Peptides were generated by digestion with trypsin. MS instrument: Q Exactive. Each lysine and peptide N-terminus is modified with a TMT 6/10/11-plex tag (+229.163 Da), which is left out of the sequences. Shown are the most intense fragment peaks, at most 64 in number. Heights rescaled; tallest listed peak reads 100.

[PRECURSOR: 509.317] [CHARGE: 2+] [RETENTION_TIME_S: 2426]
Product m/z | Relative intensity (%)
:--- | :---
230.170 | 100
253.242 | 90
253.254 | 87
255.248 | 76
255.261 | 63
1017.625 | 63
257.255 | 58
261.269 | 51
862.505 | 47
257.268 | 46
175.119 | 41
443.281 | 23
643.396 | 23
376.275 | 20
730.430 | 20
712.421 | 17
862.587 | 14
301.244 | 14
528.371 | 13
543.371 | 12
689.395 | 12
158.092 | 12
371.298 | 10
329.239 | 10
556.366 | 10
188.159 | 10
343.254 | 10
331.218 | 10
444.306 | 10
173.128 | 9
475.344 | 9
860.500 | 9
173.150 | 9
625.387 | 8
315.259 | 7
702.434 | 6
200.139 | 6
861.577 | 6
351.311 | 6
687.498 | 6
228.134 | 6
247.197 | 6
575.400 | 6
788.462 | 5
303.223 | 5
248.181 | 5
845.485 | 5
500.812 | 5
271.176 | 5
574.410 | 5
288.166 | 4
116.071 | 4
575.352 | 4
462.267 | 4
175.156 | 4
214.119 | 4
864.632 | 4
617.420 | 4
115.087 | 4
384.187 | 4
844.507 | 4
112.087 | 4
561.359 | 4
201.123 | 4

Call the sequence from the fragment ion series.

The precursor sits at m/z 509.317 with charge 2+, so the neutral mass is 1016.619 Da.

The y series goes from the C-terminus, and its starting value is water plus a proton (19.018):
y1 175.119: +156.101 = R
y 462.267: +287.148 = a gap that fits M + R (order open)
y 575.352: +113.085 = L/I
y 689.395: +114.043 = N
MH+ minus the last y ion: 328.23 = V with the terminal +229.16

b ladder from the N-terminus, baseline proton = 1.007:
b1 329.239: +328.232 = V with the terminal +229.16
b2 443.281: +114.042 = N
b3 556.366: +113.085 = L/I
b4 643.396: +87.030 = S
b5 730.430: +87.034 = S
Gap between the last b ion and the whole peptide (MH+, less water): 269.19 = a gap that fits L/I + R (order open)

Across the two ladders, b 730.430 to the complement of y 175.119: 113.09 = L/I

For the matched peptide, VNLSSIR, the calculated mass is 1016.618 Da. Caveat: nothing in these steps tells L from I.

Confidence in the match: 90%
Alternative assignments: VNLSSLR | 5%
Fragment assignments (first sequence):
175.119	y1
462.267	y4
575.352	y5
689.395	y6
329.239	b1
443.281	b2
556.366	b3
643.396	b4
730.430	b5
158.092	y1-NH3
271.176	y2-NH3
625.387	b4-H2O
712.421	b5-H2O
301.244	a1
528.371	a3
702.434	a5
1017.625	prec
112.087	imm(R-NH3)
230.170	cleaved tag